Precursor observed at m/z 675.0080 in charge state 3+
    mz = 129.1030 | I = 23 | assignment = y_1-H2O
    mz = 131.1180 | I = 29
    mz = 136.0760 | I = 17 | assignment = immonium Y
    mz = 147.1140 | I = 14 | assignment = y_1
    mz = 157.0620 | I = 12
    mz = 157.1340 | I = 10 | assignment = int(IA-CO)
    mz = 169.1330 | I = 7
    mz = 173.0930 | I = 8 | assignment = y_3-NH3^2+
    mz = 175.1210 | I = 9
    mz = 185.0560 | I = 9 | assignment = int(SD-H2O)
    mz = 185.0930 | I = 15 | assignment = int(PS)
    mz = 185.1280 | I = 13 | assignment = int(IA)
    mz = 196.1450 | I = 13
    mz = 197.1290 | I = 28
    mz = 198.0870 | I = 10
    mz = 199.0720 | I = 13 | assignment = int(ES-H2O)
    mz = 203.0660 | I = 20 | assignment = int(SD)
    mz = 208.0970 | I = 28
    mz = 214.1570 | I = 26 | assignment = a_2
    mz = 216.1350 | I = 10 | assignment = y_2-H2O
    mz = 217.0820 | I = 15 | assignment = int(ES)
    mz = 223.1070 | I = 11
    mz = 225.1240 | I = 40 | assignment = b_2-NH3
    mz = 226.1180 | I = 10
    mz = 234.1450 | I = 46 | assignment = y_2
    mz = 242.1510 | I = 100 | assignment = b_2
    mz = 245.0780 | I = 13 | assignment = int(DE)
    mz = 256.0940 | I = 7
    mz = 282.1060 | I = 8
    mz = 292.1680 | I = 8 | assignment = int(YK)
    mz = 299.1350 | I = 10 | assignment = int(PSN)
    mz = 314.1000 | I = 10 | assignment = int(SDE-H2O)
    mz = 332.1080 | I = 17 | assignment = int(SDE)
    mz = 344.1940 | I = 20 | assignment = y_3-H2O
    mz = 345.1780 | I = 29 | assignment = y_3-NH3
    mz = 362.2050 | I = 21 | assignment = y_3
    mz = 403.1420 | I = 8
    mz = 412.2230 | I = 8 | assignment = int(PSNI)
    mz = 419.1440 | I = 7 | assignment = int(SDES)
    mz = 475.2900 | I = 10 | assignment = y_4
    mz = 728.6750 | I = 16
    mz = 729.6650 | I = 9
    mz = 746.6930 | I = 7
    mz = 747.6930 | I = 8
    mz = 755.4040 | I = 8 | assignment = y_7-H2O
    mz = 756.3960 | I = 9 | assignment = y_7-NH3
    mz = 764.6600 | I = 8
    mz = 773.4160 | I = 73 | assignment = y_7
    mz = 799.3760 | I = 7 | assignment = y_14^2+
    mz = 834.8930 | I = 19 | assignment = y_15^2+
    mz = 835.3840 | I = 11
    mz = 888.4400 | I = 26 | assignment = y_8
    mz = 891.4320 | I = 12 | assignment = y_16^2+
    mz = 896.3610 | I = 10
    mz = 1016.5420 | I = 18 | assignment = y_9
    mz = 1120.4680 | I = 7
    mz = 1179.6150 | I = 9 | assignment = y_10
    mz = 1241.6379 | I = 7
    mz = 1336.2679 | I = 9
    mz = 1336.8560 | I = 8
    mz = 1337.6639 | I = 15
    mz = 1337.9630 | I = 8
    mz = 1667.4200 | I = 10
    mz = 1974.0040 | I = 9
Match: LQIASDESYKDPSNIQSK
Match confidence: almost certain, 99%
Other candidates: nothing close
Formula: C86H139N23O33
Theoretical neutral mass: 2021.9906 Da
Precursor mass error: +5.7 ppm
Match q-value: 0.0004
Measured neutral mass: 2022.002 Da
Order taken from the database: L1-Q2, S5-S8, P12-N14

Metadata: Sample from Mytilus galloprovincialis. The protease here was trypsin. What were the spectra measured on? LTQ Orbitrap Velos.